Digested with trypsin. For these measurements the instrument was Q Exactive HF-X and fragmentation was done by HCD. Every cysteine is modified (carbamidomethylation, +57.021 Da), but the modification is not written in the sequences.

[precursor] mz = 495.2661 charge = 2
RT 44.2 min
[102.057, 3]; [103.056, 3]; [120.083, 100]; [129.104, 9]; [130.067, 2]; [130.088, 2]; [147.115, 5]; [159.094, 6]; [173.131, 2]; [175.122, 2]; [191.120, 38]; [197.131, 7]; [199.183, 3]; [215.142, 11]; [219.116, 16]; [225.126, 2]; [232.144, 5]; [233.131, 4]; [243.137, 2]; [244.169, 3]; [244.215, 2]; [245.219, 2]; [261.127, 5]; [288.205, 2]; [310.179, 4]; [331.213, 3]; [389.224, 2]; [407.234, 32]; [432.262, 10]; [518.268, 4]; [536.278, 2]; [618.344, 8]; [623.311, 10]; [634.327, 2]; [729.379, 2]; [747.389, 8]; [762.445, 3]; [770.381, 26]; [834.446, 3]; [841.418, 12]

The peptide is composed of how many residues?
The peptide has 8 residues.

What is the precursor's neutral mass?
Subtract 1.00728 from the m/z and multiply the result by 2: 988.518 Da.

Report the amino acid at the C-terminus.
Residue: arginine (R).

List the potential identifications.
EIEWTVGR (good)

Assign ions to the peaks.
y1 (175.122); y2 (232.144); y3 (331.213); y4 (432.262); y5 (618.344); y6 (747.389); b2 (243.137); y6-H2O (729.379); b2-H2O (225.126); a1 (102.057); a2 (215.142); Imm-W (159.094)
Probably co-isolated: FAFSEPYK, charge 2, m/z 494.75; its peaks: y1 (147.115); b2 (219.116); y2 (310.179); y3 (407.234); y4 (536.278); y5 (623.311); y6 (770.381); y7 (841.418)